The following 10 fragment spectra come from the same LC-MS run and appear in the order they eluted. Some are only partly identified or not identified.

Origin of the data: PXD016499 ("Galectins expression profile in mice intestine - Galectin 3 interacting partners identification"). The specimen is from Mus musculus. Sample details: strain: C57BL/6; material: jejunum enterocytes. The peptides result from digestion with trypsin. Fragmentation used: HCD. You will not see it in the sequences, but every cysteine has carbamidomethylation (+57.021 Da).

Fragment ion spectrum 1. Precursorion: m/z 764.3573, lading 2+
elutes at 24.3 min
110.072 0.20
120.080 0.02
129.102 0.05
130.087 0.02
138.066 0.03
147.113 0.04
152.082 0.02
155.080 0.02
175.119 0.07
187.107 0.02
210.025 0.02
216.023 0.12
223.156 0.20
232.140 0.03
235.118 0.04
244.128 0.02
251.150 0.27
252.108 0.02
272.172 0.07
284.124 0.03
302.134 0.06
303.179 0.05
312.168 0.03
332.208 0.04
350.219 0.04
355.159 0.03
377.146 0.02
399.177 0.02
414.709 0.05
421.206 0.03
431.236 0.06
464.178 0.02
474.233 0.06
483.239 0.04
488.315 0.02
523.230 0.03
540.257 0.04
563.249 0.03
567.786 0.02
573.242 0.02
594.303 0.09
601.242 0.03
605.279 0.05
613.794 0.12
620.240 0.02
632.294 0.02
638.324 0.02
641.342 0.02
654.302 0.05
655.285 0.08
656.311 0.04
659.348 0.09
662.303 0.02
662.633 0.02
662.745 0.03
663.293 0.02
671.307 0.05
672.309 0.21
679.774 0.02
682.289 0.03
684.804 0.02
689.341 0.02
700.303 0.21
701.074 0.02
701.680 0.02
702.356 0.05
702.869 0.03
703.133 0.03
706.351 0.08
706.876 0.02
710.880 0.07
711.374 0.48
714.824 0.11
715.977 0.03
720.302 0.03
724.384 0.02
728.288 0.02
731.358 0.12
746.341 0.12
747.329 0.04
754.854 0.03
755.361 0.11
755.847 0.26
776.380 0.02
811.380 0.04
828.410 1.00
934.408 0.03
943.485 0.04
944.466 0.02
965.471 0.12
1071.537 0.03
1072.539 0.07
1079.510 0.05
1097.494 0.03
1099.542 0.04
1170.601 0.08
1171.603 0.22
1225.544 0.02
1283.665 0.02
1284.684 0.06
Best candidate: VSDFNHPHYQAGR
Confidence in the match: almost certain
Chemical formula: C67H94N22O20 | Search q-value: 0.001 | Source protein: Cytosolic non-specific dipeptidase (Cndp2, Q9D1A2) | Position in protein: 386-398 | Measured neutral mass: 1526.700 Da
Marked peaks: 110.072: imm H, 120.080: imm F, 175.119: y1, 187.107: b2, 232.140: y2, 235.118: HP internal, 252.108: NH internal, 284.124: b3-H2O, 302.134: b3, 303.179: y3, 377.146: DFN internal, 399.177: b7²⁺, 414.709: y7²⁺, 431.236: y4, 464.178: SDFN internal, 483.239: y8²⁺, 540.257: y9²⁺, 563.249: b5, 594.303: y5, 605.279: y10-NH3²⁺, 613.794: y10²⁺, 654.302: PHYQAG internal, 662.303: y11-H2O²⁺, 671.307: y11²⁺, 672.309: a6, 682.289: b6-H2O, 700.303: b6, 714.824: y12²⁺, 731.358: y6, 755.847: prec-NH3²⁺, 811.380: y7-NH3, 828.410: y7, 934.408: b8, 965.471: y8, 1079.510: y9, 1225.544: b10

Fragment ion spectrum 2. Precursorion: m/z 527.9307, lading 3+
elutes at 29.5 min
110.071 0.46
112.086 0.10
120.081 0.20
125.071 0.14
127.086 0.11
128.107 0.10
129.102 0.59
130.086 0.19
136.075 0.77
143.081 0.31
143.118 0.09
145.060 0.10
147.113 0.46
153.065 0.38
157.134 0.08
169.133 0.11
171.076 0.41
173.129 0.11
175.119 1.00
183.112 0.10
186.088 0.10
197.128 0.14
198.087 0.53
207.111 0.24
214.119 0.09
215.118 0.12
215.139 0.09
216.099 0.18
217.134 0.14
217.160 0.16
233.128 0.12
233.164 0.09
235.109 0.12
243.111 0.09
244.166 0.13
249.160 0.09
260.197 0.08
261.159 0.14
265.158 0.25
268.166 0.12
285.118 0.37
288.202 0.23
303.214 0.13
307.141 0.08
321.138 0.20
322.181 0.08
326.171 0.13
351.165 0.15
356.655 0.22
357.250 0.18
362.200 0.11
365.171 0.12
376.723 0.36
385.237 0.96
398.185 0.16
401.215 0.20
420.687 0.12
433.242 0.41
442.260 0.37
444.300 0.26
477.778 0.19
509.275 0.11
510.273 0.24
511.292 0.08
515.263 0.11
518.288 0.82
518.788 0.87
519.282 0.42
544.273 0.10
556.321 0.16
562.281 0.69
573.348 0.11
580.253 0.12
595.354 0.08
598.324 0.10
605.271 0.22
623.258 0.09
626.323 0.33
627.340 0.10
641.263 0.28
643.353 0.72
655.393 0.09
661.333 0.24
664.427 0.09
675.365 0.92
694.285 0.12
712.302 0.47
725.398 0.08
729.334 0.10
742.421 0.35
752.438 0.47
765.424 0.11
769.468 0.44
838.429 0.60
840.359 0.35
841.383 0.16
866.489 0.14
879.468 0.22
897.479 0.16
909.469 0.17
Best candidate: (ac)-AFHNEAQVNPERK
Confidence in the match: more likely than not
Measured neutral mass: 1580.770 Da
Marked peaks: 110.071: imm H, 112.086: imm R-NH3, 120.081: imm F, 129.102: y1-H2O, 130.086: y1-NH3, 147.113: y1, 233.128: a2, 243.111: b2-H2O, 265.158: y4²⁺, 303.214: y2, 321.138: b5²⁺, 322.181: y5²⁺, 356.655: b6²⁺, 398.185: b3, 420.687: b7²⁺, 511.292: y4-H2O, 623.258: b5-H2O, 626.323: y5-NH3, 641.263: b5, 643.353: y5, 661.333: y11²⁺, 694.285: b6-H2O, 712.302: b6, 725.398: y6-NH3, 742.421: y6, 840.359: b7

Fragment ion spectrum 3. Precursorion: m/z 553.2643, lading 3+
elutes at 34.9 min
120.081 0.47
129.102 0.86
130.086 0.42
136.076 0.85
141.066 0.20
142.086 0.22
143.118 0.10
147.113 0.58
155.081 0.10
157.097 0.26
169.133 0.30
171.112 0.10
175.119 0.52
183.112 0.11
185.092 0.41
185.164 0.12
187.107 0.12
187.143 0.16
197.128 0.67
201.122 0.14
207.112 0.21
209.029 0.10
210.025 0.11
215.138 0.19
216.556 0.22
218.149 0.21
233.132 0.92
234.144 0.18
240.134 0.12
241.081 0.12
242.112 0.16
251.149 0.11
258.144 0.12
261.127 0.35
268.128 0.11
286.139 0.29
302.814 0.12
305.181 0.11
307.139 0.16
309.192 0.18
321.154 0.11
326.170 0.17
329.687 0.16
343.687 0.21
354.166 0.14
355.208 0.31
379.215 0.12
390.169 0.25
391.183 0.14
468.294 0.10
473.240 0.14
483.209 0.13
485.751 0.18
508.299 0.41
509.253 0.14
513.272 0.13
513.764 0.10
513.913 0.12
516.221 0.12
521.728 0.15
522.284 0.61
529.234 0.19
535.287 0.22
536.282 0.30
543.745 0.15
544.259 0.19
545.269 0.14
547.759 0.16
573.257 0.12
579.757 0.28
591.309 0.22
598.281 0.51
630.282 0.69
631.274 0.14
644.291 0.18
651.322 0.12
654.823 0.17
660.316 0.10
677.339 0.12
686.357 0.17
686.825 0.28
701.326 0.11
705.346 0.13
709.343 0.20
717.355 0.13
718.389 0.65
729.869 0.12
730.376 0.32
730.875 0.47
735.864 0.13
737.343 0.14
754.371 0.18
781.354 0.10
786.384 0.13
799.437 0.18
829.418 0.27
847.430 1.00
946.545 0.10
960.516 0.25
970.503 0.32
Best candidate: (+26)-TGTITTFEHAHNM(ox)R
Confidence in the match: highly likely
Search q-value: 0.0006 | Source protein: Elongation factor 2 (Eef2, P58252) | Position in protein: 482-495 | Measured neutral mass: 1656.771 Da
Marked peaks: 120.081: imm F, 157.097: a2, 175.119: y1, 185.092: b2, 258.144: a3, 268.128: b3-H2O, 286.139: b3, 391.183: y6²⁺, 529.234: y8²⁺, 547.759: y9-CH4SO²⁺, 573.257: y4, 579.757: y9²⁺, 598.281: y10-CH4SO²⁺, 630.282: y10²⁺, 644.291: y5, 654.823: y11-CH4SO²⁺, 686.825: y11²⁺, 705.346: y12-CH4SO²⁺, 717.355: y6-CH4SO, 730.376: b7-H2O, 737.343: y12²⁺, 781.354: y6

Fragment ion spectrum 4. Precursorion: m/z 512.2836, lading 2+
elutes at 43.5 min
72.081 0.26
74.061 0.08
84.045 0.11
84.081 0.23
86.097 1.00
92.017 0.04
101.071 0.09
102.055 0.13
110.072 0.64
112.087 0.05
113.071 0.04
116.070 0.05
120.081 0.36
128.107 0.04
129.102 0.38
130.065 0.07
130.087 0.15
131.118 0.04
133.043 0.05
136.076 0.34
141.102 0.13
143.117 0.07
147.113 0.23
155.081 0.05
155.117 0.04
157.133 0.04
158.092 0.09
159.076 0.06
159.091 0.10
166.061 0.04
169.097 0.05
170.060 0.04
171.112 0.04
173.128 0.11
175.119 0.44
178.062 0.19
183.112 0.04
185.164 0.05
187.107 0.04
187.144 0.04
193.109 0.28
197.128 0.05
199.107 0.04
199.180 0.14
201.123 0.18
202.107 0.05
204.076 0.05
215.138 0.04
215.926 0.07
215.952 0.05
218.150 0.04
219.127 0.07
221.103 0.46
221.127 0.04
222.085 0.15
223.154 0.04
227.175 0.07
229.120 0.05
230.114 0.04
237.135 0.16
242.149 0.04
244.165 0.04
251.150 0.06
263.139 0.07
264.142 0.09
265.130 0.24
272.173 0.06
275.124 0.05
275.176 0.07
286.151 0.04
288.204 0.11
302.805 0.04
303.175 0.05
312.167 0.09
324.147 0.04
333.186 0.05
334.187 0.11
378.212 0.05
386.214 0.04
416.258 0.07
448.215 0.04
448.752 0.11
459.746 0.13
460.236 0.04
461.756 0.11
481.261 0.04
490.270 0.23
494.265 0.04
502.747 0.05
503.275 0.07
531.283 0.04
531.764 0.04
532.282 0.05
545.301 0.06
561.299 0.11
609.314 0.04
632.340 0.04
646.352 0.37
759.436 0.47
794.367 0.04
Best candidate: (+26)-THLTELQR
Confidence in the match: more likely than not
Measured neutral mass: 1022.553 Da
Marked peaks: 74.061: imm T, 84.045: imm E-H2O, 86.097: imm L/I, 101.071: imm Q, 102.055: imm E, 110.072: imm H, 112.087: imm R-NH3, 158.092: y1-NH3, 175.119: y1, 237.135: a2, 265.130: b2, 286.151: y2-NH3, 303.175: y2, 378.212: b3, 416.258: y3, 448.752: y7²⁺, 503.275: prec-H2O²⁺, 545.301: y4, 646.352: y5, 759.436: y6

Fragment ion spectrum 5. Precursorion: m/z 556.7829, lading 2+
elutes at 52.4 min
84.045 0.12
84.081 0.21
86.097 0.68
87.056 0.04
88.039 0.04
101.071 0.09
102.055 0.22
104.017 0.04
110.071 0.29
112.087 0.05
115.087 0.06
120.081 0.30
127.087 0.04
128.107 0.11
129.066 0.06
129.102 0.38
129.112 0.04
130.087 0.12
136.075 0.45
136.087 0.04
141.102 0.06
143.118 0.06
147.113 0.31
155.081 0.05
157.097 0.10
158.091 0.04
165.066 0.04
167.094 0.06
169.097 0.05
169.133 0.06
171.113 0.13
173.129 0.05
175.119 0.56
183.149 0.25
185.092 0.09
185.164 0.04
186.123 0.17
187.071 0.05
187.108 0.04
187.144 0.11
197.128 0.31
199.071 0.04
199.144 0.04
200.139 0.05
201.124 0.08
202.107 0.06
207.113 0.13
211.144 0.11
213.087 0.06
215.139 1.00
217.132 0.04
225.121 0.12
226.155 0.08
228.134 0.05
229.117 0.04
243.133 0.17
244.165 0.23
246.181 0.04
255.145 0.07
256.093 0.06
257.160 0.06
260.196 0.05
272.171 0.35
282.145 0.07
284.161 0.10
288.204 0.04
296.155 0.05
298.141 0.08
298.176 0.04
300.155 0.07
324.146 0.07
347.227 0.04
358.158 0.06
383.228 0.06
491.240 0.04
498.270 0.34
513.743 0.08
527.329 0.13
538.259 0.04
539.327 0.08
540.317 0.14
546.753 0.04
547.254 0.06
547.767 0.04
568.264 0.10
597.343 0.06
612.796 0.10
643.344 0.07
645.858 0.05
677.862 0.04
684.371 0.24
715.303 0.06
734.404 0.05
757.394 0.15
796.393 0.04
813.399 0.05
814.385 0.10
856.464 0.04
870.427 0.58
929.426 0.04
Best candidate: (ac)-SIGESVPEPR
Confidence in the match: more likely than not
Measured neutral mass: 1111.551 Da
Marked peaks: 84.045: imm E-H2O, 86.097: imm L/I, 102.055: a1, 112.087: imm R-NH3, 129.112: imm R, 158.091: y1-NH3, 175.119: y1, 215.139: a2, 225.121: b2-H2O, 243.133: b2, 255.145: y2-NH3, 272.171: y2, 282.145: b3-H2O, 284.161: SVP internal, 300.155: b3, 498.270: y4, 547.767: prec-H2O²⁺, 597.343: y5, 684.371: y6, 796.393: y7-NH3, 813.399: y7, 870.427: y8

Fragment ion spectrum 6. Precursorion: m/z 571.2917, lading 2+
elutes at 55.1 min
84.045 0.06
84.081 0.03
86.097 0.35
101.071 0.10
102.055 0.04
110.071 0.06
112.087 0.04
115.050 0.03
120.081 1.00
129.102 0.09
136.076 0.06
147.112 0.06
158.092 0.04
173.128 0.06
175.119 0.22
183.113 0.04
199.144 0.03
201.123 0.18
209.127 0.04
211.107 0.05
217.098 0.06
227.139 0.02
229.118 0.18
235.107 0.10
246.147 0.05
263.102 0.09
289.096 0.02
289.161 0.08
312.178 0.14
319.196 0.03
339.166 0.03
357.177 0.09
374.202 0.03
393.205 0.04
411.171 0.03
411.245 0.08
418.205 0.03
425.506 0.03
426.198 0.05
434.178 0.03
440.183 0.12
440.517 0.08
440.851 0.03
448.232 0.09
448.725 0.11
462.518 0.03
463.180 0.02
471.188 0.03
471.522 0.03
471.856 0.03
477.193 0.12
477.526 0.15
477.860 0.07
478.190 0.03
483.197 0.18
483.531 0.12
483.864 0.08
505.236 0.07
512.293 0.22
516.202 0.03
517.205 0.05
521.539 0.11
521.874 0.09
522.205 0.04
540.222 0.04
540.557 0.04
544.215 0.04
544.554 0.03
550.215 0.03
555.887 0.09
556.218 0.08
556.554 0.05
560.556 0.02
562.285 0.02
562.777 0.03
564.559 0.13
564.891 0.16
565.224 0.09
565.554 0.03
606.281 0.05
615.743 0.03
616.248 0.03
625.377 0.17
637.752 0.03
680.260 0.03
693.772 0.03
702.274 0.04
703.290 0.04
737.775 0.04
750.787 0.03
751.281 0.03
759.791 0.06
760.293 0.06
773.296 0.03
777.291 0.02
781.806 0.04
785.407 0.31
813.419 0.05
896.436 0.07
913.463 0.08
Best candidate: (fo)-SIQCLTVHR
Confidence in the match: more likely than not
Alternatives: S(fo)IQCLTVHR [less likely]
Source protein: WD repeat-containing protein 1 (Wdr1, O88342) | Position in protein: 322-330 | Measured neutral mass: 1140.569 Da
Marked peaks (best match): 84.045: imm Q-NH3, 86.097: imm L/I, 101.071: imm Q, 110.071: imm H, 112.087: imm R-NH3, 158.092: y1-NH3, 175.119: y1, 201.123: a2, 211.107: b2-H2O, 229.118: b2, 312.178: y2, 339.166: b3-H2O, 357.177: b3, 393.205: y6²⁺, 411.245: y3, 448.232: y7-H2O²⁺, 448.725: y7-NH3²⁺, 512.293: y4, 517.205: b4, 562.285: prec-H2O²⁺, 562.777: prec-NH3²⁺, 625.377: y5, 785.407: y6, 896.436: y7-NH3, 913.463: y7

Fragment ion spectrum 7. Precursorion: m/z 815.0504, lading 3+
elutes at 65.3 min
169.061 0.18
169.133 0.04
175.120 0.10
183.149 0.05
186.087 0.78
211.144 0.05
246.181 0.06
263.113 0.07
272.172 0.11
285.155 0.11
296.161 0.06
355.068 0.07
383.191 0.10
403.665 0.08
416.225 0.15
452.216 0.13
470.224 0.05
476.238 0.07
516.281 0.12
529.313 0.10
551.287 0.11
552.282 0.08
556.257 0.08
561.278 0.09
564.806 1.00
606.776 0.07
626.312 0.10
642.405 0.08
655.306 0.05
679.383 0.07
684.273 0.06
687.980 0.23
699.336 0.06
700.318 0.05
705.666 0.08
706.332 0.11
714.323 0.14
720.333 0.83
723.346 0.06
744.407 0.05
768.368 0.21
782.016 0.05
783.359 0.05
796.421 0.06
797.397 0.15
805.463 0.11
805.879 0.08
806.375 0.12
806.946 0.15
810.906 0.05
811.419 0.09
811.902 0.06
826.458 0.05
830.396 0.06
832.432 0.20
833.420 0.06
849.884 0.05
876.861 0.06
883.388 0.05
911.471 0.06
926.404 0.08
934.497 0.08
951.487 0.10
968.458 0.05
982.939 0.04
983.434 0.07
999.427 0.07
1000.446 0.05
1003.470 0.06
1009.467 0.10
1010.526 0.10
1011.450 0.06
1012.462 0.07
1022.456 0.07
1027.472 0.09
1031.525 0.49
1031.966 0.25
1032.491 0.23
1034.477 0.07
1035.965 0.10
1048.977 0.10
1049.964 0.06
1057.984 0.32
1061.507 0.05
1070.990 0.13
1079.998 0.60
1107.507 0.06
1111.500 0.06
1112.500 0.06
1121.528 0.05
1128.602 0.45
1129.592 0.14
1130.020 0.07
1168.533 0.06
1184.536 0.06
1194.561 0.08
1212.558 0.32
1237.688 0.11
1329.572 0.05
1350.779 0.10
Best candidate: GQVPPLVTTECVIQDQGHSSPR plus a calcium ion in place of two protons (+37.947 Da), site not determined
Confidence in the match: about even
Measured neutral mass: 2442.129 Da
Marked peaks: 169.061: b2-NH3, 175.120: y1, 186.087: b2, 272.172: y2, 285.155: b3, 720.333: y19³⁺, 768.368: y7, 876.861: y15²⁺, 883.388: y8, 926.404: y16²⁺, 982.939: y17²⁺, 983.434: y17²⁺ 13C, 1011.450: y9, 1012.462: y9 13C, 1022.456: y18-H2O²⁺, 1034.477: b19-NH3²⁺, 1070.990: y19-H2O²⁺, 1079.998: y19²⁺, 1107.507: y10-NH3, 1184.536: y21-H2O²⁺

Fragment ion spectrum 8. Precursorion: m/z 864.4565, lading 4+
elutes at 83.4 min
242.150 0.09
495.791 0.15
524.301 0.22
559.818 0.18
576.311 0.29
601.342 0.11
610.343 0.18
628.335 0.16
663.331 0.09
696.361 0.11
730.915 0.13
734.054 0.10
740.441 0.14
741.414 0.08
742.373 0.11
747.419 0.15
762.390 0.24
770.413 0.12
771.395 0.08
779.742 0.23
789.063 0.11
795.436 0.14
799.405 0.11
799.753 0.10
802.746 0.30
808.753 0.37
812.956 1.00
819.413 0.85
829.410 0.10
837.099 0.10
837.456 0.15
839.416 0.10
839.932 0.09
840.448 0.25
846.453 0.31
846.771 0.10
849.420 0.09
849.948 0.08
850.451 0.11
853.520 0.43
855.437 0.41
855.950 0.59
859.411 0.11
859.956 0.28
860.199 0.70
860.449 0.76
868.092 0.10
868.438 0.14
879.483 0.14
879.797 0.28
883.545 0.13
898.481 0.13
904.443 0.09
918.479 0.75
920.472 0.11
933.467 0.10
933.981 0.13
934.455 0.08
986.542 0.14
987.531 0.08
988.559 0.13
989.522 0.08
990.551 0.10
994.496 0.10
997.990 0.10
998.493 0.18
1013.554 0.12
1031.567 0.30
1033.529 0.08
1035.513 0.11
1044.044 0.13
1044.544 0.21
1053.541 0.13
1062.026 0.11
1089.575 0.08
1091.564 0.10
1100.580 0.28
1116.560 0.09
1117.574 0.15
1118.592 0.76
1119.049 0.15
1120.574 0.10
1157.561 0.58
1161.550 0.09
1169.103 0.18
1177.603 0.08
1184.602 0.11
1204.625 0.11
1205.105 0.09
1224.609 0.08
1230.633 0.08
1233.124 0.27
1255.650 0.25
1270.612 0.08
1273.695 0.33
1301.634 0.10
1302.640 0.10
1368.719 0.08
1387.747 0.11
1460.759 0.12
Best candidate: unknown
Measured neutral mass: 3453.797 Da

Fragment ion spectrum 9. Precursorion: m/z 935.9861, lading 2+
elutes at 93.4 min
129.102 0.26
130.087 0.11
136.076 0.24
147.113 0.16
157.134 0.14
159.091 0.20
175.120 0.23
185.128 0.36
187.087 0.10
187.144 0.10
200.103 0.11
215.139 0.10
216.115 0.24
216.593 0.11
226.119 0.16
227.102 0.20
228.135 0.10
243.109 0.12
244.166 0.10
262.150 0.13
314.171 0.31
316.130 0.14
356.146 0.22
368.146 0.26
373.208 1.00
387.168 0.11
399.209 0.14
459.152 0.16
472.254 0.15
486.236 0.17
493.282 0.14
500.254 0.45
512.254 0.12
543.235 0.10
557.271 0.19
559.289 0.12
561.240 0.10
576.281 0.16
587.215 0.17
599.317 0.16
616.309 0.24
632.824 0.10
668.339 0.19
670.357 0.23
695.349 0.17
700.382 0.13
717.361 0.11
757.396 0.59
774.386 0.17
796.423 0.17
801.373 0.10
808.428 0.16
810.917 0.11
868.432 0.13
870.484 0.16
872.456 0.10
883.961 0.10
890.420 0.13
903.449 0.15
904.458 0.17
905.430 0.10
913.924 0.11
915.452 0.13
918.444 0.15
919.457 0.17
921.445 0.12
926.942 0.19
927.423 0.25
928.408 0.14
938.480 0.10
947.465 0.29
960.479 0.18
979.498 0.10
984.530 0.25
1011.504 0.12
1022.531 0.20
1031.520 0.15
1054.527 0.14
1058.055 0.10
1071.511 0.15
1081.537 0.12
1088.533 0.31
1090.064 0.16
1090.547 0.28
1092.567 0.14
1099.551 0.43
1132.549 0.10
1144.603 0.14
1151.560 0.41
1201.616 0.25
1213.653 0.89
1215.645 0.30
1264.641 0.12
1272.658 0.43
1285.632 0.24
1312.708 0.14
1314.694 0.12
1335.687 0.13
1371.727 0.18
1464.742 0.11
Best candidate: none found
Measured neutral mass: 1869.958 Da

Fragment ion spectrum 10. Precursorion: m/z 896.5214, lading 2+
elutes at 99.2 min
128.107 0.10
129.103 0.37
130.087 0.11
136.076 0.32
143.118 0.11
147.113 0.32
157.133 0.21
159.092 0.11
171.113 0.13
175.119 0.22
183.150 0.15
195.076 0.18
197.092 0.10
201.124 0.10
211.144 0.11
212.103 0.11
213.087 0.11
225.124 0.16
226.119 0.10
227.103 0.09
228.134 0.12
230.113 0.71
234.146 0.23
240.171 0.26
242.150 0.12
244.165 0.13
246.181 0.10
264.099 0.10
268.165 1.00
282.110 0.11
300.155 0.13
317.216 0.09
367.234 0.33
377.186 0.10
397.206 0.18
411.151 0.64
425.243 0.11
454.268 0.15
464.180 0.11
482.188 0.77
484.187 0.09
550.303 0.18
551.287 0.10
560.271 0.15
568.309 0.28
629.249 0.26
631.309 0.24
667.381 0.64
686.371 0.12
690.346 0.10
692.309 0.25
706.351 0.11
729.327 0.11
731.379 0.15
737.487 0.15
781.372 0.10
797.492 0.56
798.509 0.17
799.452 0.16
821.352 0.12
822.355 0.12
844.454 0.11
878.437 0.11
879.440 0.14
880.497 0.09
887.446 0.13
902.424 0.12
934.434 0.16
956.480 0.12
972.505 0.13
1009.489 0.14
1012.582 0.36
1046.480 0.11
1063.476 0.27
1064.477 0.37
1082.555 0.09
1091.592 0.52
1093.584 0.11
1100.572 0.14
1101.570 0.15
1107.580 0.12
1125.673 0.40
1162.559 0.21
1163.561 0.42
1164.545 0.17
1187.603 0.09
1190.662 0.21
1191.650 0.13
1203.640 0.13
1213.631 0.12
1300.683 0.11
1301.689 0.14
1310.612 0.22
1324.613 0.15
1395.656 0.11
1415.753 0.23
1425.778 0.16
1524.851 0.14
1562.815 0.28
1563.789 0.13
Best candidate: (+26)-LQVSNVLSQPLAQAAVK
Confidence in the match: highly likely
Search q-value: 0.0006 | Source protein: Dolichyl-diphosphooligosaccharide--protein glycosyltransferase subunit 2 (Rpn2, Q9DBG6) | Position in protein: 290-306 | Measured neutral mass: 1791.028 Da
Marked peaks: 129.103: y1-H2O, 130.087: y1-NH3, 147.113: y1, 240.171: a2, 242.150: AAV internal, 246.181: y2, 268.165: b2, 317.216: y3, 367.234: b3, 454.268: b4, 550.303: b5-H2O, 551.287: b5-NH3, 568.309: b5, 667.381: b6, 797.492: y8, 1012.582: y10, 1125.673: y11, 1524.851: y15